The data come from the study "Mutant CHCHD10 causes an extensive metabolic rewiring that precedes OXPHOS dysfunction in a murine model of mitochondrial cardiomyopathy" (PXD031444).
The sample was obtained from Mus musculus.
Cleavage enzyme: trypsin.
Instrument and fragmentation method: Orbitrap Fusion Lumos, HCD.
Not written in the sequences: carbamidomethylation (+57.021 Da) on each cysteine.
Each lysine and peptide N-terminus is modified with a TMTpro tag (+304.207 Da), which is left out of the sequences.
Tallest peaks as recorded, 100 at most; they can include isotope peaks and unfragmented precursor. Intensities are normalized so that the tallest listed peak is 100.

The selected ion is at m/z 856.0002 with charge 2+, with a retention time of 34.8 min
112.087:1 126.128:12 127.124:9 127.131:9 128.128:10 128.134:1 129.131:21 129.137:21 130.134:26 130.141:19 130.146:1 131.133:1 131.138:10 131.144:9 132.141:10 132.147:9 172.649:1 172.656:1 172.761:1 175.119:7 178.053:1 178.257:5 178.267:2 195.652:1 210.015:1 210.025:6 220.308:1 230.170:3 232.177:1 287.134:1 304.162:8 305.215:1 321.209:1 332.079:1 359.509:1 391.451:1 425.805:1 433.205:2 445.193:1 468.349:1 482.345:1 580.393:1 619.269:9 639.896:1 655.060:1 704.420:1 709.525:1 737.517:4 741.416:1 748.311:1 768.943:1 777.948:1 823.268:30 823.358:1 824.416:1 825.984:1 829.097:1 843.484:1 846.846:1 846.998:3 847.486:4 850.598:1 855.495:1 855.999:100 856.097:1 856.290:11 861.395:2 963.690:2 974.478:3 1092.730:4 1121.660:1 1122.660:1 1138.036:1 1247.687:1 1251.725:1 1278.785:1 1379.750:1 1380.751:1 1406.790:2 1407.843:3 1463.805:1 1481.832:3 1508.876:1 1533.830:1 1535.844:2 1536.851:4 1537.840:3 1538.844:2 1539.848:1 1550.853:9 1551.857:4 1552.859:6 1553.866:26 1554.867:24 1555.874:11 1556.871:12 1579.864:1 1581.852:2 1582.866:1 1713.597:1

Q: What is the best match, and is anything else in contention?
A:
* KLLEGEEER (99%)

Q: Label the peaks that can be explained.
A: 112.087 [immonium R-NH3]; 126.128 [reporter]; 127.124 [reporter]; 127.131 [reporter]; 128.128 [reporter]; 128.134 [reporter]; 129.131 [reporter]; 129.137 [reporter]; 130.134 [reporter]; 130.141 [reporter]; 130.146 [reporter]; 131.133 [reporter]; 131.138 [reporter]; 131.144 [reporter]; 132.141 [reporter]; 132.147 [reporter]; 175.119 [y1]; 287.134 [y2-NH3]; 304.162 [y2]; 305.215 [whole tag]; 433.205 [y3]; 619.269 [y5]; 639.896 [b6++]; 704.420 [b7++]; 709.525 [a1]; 737.517 [b1]; 748.311 [y6]; 768.943 [b8++]; 846.998 [precursor-H2O++]; 847.486 [precursor-NH3++]; 850.598 [b2]; 855.999 [precursor++]; 861.395 [y7]; 963.690 [b3]; 974.478 [y8]; 1092.730 [b4]; 1278.785 [b6]; 1407.843 [b7]

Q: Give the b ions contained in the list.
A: b1, b2, b3, b4, b6, b7 and b8.

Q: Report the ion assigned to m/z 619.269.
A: m/z: 619.269 | Ion: y5 | Description: the last 5 residues (GEEER), charge 1+

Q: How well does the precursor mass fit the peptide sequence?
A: Since the calculated m/z is 855.9977, the error works out to +2.9 ppm.